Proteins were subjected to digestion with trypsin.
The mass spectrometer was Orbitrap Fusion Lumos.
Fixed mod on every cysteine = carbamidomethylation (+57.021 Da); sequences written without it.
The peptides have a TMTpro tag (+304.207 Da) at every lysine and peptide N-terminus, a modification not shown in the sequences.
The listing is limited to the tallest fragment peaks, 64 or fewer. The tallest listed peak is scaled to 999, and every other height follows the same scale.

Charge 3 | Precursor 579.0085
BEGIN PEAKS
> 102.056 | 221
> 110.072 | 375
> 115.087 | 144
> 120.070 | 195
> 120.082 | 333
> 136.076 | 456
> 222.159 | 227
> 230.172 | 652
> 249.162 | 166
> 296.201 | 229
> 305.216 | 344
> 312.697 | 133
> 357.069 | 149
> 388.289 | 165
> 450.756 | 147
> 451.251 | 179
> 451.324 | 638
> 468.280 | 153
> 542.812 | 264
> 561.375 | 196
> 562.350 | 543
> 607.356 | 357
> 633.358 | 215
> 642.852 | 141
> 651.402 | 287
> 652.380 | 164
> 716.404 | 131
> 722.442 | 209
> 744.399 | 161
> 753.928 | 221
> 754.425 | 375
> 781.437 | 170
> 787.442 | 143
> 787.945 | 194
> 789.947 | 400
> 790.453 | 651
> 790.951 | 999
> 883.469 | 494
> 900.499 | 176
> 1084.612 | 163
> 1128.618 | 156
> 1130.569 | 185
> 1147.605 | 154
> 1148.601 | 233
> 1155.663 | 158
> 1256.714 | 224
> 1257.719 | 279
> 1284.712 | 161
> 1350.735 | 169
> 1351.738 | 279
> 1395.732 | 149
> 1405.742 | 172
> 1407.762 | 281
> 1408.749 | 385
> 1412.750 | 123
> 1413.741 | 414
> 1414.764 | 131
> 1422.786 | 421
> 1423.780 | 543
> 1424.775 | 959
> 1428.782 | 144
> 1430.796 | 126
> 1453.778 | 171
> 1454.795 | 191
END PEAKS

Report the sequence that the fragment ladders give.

Precursor at m/z 579.0085 and 3+, hence neutral mass 1734.004 Da.

y series (read from the C-terminus; start 19.018, water plus a proton):
y1 451.324: +432.306 = K(+304.21)
y3 651.402: +200.078 = a gap, perhaps A + E
y4 722.442: +71.040 = A
Remaining mass between the last y ion and MH+: 1012.57 = an unread stretch

b ions read from the N-terminal end; the starting point is a proton (1.007):
b1 468.280: +467.273 = Y with the terminal +304.21
b? 900.499: +432.219 = an unread stretch
b? 1084.612: +184.113 = a gap, perhaps A + L/I
b? 1155.663: +71.051 = A
b? 1284.712: +129.049 = E
From the end of the b ladder to the whole peptide (MH+, less water): 432.29 = K(+304.21)

From b 900.499, y 722.442 and the neutral mass: 113.08 = L/I

Combined: Y(432.219 Da)LAAEK. These steps give only the mass of each gap. L is written for L/I.

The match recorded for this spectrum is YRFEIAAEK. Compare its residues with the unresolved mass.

Gap 432.219 -> RFE (432.212)
Its calculated mass is 1733.996 Da, and the precursor gives 1734.004.

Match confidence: 99%
Annotated peaks:
102.056,imm(E)
120.082,imm(F)
136.076,imm(Y)
305.216,cleaved tag
312.697,b_2++
450.756,b_4++
451.324,y_1
468.280,b_1
542.812,b_6++
562.350,y_2-H2O
607.356,b_2-NH3
642.852,b_8++
651.402,y_3
722.442,y_4
754.425,b_3-NH3
883.469,b_4-NH3
900.499,b_4
1084.612,b_6
1155.663,b_7
1256.714,a_8
1257.719,a_8 iso1
1284.712,b_8